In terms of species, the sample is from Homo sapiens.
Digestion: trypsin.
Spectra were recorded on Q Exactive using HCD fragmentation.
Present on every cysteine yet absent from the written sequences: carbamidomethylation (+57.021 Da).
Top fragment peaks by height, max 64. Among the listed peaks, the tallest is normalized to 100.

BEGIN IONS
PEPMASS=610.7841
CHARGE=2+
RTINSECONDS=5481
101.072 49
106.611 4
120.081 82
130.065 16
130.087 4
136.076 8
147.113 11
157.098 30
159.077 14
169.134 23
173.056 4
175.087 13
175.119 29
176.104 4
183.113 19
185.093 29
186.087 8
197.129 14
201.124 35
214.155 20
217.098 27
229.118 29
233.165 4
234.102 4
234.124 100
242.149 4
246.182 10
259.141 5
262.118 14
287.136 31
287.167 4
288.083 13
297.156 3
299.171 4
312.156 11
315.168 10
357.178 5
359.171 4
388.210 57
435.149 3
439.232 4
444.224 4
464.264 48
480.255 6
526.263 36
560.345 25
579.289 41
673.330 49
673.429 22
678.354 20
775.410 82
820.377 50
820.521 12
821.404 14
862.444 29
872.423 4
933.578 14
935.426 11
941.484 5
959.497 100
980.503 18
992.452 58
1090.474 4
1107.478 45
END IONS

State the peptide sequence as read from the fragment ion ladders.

Charge 2+ and m/z 610.7841 put the neutral mass of the precursor at 1219.554 Da.

y-ion series, C-terminus onward, starting at 19.018 (water plus a proton):
y1 175.119: +156.101 = R
y3 439.232: +264.113 = a gap (could be T + Y, in either order)
y4 526.263: +87.031 = S
y5 673.330: +147.067 = F
y7 935.426: +262.096 = a gap (could be D + F, or M + M, in either order)
y8 992.452: +57.026 = G
y9 1107.478: +115.026 = D
Intact peptide (MH+) less the final y ion: 113.08 = L/I

These steps get as far as LDG<gap 262.096>FS<gap 264.113>R, leaving the gaps open. L stands for leucine or isoleucine, which have the same mass.

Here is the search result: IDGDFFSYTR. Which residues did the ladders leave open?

DF weighs 262.095, for the gap of 262.096.
YT weighs 264.111, for the gap of 264.113.
Its calculated mass is 1219.551 Da, and the precursor gives 1219.554.

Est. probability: 0.99
Fragment matches:
| m/z | ion |
|---|---|
| 120.081 | immonium F |
| 136.076 | immonium Y |
| 175.119 | y1 |
| 201.124 | a2 |
| 229.118 | b2 |
| 259.141 | y2-NH3 |
| 288.083 | int. DGD |
| 435.149 | int. DGDF |
| 439.232 | y3 |
| 526.263 | y4 |
| 673.330 | y5 |
| 935.426 | y7 |
| 992.452 | y8 |
| 1107.478 | y9 |